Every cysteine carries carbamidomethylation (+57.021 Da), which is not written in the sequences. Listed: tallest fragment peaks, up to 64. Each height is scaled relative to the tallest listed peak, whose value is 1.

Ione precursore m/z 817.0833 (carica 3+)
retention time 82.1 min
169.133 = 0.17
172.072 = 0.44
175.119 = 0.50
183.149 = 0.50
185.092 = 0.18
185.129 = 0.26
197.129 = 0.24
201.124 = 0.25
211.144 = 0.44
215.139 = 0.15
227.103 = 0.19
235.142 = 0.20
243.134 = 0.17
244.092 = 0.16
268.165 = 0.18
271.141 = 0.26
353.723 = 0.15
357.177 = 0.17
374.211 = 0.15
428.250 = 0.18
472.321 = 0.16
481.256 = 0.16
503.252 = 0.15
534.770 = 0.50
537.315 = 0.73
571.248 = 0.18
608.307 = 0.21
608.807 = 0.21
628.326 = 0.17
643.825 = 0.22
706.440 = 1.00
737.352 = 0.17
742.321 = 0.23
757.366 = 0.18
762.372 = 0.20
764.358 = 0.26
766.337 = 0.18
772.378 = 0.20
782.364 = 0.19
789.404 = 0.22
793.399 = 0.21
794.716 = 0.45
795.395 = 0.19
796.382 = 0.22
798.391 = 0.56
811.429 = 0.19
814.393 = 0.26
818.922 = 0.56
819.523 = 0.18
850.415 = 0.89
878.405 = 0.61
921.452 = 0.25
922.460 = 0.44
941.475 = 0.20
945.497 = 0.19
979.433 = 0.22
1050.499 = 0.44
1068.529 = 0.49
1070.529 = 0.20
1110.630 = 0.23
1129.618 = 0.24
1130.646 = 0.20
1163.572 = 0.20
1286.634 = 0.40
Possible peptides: {"[+42.0106]-QLRELEEQFALEAGGYQAGAAR": 0.25, "another sequence or form": 0.75}
Peak identities: 175.12: y(1) | 271.14: AGAA internal | 374.21: y(4) | 534.77: b(8) 2+ | 608.31: b(9) 2+ | 608.81: y(13)-H2O 2+ | 643.83: b(10) 2+ | 793.40: y(8) | 811.43: b(6) | 850.42: y(9) | 921.45: y(10) | 922.46: b(7)-H2O | 1050.50: y(11) | 1068.53: b(8) | 1163.57: y(12) | 1286.63: b(10)

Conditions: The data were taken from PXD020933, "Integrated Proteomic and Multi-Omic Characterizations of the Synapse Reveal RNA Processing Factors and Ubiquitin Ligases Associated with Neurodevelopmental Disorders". Species in the dataset: Homo sapiens and Mus musculus. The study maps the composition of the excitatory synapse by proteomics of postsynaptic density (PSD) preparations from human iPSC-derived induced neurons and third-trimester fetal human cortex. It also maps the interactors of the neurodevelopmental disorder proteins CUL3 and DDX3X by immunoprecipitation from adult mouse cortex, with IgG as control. Sample conditions: strain: hiPSC-derived induced neurons; material: induced neurons; time: 3 weeks; extract: postsynaptic density fraction. Digestion was done with trypsin. Instrument: Q Exactive (fragmentation by HCD).